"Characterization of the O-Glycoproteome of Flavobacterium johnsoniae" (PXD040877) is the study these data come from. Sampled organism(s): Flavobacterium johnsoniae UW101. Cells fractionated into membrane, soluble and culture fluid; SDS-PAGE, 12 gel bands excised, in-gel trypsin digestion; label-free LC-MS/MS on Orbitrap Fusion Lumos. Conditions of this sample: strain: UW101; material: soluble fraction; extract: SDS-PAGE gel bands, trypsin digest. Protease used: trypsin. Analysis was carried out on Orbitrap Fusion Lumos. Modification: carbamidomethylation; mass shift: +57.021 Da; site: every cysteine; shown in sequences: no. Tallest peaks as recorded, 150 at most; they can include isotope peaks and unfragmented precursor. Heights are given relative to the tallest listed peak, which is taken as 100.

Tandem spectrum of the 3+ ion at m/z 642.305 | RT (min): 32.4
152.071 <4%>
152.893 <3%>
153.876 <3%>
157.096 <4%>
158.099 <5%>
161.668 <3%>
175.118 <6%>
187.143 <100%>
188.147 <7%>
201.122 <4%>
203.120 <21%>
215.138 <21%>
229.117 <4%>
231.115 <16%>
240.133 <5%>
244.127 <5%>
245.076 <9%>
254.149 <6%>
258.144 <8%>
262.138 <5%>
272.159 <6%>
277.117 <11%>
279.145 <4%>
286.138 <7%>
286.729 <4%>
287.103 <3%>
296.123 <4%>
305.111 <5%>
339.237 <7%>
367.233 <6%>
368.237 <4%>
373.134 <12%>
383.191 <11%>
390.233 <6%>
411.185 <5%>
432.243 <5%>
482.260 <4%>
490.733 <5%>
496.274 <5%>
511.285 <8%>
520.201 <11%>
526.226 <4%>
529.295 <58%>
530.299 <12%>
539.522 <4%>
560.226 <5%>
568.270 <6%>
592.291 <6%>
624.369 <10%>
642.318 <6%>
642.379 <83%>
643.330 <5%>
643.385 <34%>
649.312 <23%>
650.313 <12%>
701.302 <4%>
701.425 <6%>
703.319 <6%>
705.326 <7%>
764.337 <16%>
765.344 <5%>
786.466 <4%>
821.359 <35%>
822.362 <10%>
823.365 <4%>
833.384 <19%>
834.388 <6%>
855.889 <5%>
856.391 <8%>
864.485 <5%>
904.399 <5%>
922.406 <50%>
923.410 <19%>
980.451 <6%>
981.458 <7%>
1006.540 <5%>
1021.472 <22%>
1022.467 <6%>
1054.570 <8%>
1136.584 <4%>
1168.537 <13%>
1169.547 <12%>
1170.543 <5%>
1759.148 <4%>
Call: TLGIDEQFVTGN(+0.98)GSDKDK
Confidence: 0.99
Other possibilities: none in contention
Elemental formula: C81H129N21O33; Calculated monoisotopic mass: 1923.9062 Da; Backbone bonds with an ion: 11 of 17; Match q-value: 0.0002; Protein: Uronate isomerase (uxaC, A5FC03); Measured neutral mass: 1923.893 Da
Ions assigned: 187.143 a2+ | 188.147 a2+ isotope | 201.122 VT internal | 215.138 b2+ | 229.117 ID internal | 240.133 VTG-H2O internal | 244.127 y2-H2O+ | 245.076 DE internal | 254.149 b3-H2O+ | 258.144 VTG internal | 262.138 y2+ | 272.159 b3+ | 286.138 GID internal | 367.233 b4-H2O+ | 373.134 DEQ internal | 390.233 y3+ | 411.185 y8++ | 482.260 b5-H2O+ | 520.201 DEQF internal | 592.291 y5+ | 649.312 y6+ | 650.313 y6+ isotope | 764.337 y7+ | 765.344 y7+ isotope | 821.359 y8+ | 822.362 y8+ isotope | 823.365 y8+ 2nd isotope | 855.889 y16++ | 856.391 y16++ isotope | 904.399 y9-H2O+ | 922.406 y9+ | 923.410 y9+ isotope | 1021.472 y10+ | 1022.467 y10+ isotope | 1168.537 y11+ | 1169.547 y11+ isotope | 1170.543 y11+ 2nd isotope